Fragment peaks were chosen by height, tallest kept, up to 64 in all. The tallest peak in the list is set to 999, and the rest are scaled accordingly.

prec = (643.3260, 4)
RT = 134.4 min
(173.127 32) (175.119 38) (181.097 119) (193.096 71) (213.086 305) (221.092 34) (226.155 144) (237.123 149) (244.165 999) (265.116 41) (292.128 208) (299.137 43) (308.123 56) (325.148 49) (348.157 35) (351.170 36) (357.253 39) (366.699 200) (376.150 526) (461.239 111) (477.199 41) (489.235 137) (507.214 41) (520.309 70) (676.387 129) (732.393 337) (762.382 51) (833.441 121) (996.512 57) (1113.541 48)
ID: SGYQAGVKDYKLTYYTPDYIPK (90%)
PTMs: none
Molecular formula: C121H176N26O36
Calculated mass: 2569.2741 Da
Mass error: +0.3 ppm
Share of listed intensity explained: 84%
Backbone bonds with an ion: 8 of 21
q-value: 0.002
Precursor neutral mass: 2569.275 Da
Assignments:
193.096 GY-CO internal
213.086 PD internal
221.092 GY internal
226.155 y2-H2O
237.123 TY-CO internal
244.165 y2
265.116 TY internal
292.128 YQ internal
308.123 b3
357.253 y3
366.699 y6++
376.150 PDY internal
477.199 YTPD internal
489.235 PDYI internal
507.214 b5
520.309 y4
732.393 y6
833.441 y7
996.512 y8

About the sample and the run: Cleavage enzyme: trypsin. Acquired on Q Exactive HF.